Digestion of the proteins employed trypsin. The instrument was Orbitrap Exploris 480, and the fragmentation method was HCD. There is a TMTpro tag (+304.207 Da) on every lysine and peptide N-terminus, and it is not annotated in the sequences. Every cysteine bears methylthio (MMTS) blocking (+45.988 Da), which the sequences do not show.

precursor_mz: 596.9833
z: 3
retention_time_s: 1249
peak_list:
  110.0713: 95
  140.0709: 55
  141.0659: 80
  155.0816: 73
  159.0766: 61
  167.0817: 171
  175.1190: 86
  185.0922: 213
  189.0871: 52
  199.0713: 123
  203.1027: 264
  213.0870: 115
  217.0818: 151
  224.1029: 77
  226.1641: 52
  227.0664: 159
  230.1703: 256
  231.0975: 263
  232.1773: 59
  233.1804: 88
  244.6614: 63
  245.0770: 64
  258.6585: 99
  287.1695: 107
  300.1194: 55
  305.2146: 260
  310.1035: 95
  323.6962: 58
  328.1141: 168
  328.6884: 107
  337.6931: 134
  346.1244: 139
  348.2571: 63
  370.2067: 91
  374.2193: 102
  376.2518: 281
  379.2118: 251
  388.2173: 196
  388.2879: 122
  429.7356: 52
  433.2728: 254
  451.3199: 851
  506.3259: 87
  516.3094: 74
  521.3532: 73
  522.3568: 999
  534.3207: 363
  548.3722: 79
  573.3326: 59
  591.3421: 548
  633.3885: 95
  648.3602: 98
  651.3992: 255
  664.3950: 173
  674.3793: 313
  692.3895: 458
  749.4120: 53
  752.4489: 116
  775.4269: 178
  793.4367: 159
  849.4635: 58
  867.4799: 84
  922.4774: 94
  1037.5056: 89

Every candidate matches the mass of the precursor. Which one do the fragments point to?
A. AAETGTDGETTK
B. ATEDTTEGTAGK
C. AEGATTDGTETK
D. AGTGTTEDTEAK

Selected: D, AGTGTTEDTEAK.

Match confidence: firm
What each peak is: internal GT-H2O = 141.0659, internal GT = 159.0766, internal TT-H2O = 185.0922, internal DT-CO = 189.0871, internal DT-H2O = 199.0713, internal TT = 203.1027, internal TE-H2O = 213.0870, internal DT = 217.0818, y1^2 = 226.1641, internal ED-H2O = 227.0664, internal TE = 231.0975, internal ED = 245.0770, cleaved tag = 305.2146, internal TED-H2O = 328.1141, internal TED = 346.1244, a1 = 348.2571, b1 = 376.2518, b2 = 433.2728, y1 = 451.3199, a3 = 506.3259, b3-H2O = 516.3094, y2 = 522.3568, b3 = 534.3207, b4-H2O = 573.3326, b4 = 591.3421, y3-H2O = 633.3885, y3 = 651.3992, a5 = 664.3950, b5-H2O = 674.3793, b5 = 692.3895, y4 = 752.4489, b6-H2O = 775.4269, b6 = 793.4367, y5-H2O = 849.4635, y5 = 867.4799, b7 = 922.4774, b8 = 1037.5056